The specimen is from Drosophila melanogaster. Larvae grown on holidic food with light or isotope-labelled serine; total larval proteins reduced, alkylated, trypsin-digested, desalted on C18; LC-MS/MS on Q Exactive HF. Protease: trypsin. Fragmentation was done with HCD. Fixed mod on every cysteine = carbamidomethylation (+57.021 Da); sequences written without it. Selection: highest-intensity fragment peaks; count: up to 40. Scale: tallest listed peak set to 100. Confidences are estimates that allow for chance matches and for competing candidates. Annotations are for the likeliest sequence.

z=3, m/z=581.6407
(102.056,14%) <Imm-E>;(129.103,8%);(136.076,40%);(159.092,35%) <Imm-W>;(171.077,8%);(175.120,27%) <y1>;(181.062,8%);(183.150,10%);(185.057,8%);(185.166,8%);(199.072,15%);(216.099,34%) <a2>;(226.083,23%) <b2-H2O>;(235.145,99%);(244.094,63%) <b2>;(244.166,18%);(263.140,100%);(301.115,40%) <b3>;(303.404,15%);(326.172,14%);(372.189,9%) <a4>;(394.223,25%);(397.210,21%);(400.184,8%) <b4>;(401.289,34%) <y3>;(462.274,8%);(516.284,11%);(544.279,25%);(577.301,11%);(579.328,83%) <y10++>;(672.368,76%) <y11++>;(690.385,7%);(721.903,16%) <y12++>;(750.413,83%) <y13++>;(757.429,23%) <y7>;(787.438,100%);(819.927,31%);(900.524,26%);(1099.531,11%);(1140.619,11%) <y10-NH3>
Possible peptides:
1) NEGVWPFRPGSDILR	99%
Chemical formula: C79H119N23O22
Explained intensity: 48%
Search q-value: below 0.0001
Neutral mass: 1741.900 Da
Order not shown by the fragments: N1-E2, P6-R8, P9-D12
Likely also present: YVIPIDAFPK (2+, m/z 581.83): 244.166 [y2] | 263.140 [b2] | 462.274 [y4] | 577.301 [y5] | 690.385 [y6] | 787.438 [y7] | 900.524 [y8]